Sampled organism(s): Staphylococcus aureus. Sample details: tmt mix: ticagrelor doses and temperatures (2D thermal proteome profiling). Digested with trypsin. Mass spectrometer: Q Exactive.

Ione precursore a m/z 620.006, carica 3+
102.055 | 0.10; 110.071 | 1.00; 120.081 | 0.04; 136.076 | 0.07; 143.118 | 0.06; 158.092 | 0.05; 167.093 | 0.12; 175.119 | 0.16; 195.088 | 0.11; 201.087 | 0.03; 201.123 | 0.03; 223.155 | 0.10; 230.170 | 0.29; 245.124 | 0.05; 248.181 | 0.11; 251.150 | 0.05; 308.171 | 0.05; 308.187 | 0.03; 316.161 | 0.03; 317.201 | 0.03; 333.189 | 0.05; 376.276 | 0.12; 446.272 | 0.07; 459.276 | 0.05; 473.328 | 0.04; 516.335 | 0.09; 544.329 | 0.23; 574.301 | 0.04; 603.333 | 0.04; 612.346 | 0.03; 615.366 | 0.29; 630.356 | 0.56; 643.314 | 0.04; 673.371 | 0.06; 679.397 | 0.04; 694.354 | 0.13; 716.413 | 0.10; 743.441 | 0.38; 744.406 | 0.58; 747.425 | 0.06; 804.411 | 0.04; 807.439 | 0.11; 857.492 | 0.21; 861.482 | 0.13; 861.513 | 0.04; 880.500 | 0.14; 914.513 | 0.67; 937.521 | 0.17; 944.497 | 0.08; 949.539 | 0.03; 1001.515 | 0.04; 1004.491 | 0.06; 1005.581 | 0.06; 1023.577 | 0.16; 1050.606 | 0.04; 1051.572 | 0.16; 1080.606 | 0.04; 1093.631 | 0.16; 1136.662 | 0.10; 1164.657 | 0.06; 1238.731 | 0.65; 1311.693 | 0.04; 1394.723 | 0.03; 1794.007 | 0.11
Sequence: [+229.1629]-SNLAELGHIM[+15.9949]TLASR, probability 99%
Molecular formula: C76[13C]4H137N22[15N]O25S | Theoretical neutral mass: 1856.9981 Da | Explained intensity: 75% | Protein match: Diacylglycerol kinase (dagK, Q99SY8) | Location: 227-241 | Taxon: Staphylococcus aureus | Order not shown by the fragments: N2-L3, A13-S14
Marked peaks:
* 102.055 = imm E
* 110.071 = imm H
* 158.092 = y1-NH3+
* 167.093 = int. GH-CO
* 175.119 = y1+
* 195.088 = int. GH
* 201.087 = int. AE
* 223.155 = int. HI-CO
* 230.170 = intact tag
* 245.124 = y2-NH3+
* 251.150 = int. HI
* 308.171 = int. LGH
* 316.161 = y3-NH3+
* 317.201 = b1+
* 333.189 = y3+
* 446.272 = y4+
* 516.335 = a3+
* 544.329 = b3+
* 615.366 = b4+
* 630.356 = y6-CH4SO+
* 694.354 = y6+
* 716.413 = a5+
* 743.441 = y7-CH4SO+
* 744.406 = b5+
* 807.439 = y7+
* 857.492 = b6+
* 880.500 = y8-CH4SO+
* 914.513 = b7+
* 937.521 = y9-CH4SO+
* 944.497 = y8+
* 1001.515 = y9+
* 1023.577 = a8+
* 1050.606 = y10-CH4SO+
* 1051.572 = b8+
* 1136.662 = a9+
* 1164.657 = b9+
* 1311.693 = b10+
* 1394.723 = b11-H2O+